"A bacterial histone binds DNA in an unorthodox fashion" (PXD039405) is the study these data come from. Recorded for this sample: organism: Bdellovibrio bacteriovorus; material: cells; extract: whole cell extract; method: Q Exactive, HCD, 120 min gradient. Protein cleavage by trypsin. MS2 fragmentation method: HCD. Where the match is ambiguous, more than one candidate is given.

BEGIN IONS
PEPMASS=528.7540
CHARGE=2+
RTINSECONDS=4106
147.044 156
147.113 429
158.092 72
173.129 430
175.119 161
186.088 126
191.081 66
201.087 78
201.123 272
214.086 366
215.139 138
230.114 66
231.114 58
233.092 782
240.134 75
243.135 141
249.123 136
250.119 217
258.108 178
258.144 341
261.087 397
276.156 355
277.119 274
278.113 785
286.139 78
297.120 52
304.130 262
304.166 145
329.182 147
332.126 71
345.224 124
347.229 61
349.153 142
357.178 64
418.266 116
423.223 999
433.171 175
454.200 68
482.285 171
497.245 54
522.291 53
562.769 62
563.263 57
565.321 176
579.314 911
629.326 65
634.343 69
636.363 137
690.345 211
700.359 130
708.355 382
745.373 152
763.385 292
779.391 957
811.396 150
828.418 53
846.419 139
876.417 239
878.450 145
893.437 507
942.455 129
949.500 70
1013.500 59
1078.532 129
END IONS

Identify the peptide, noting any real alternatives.
YNAEGVFEK
Chance of being right: 0.99
Not ruled out: n/a

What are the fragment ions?
147.113 -> y1, 276.156 -> y2, 423.223 -> y3, 522.291 -> y4, 579.314 -> y5, 708.355 -> y6, 779.391 -> y7, 893.437 -> y8, 278.113 -> b2, 349.153 -> b3, 258.144 -> y2-H2O, 690.345 -> y6-H2O, 876.417 -> y8-NH3, 261.087 -> b2-NH3, 332.126 -> b3-NH3, 250.119 -> a2, 158.092 -> int(NA-CO), 186.088 -> int(NA), 201.087 -> int(AE), 249.123 -> int(FE-CO), 258.108 -> int(AEG), 277.119 -> int(FE), 286.139 -> int(EGV), 304.166 -> int(GVF), 357.178 -> int(AEGV)
Probably mixed in: LSLEEANQAM(ox)HGLR (3+), giving 175.119 -> y1, 201.123 -> b2, 345.224 -> y3, 482.285 -> y4, 700.359 -> y6, 828.418 -> y7, 942.455 -> y8, 1013.500 -> y9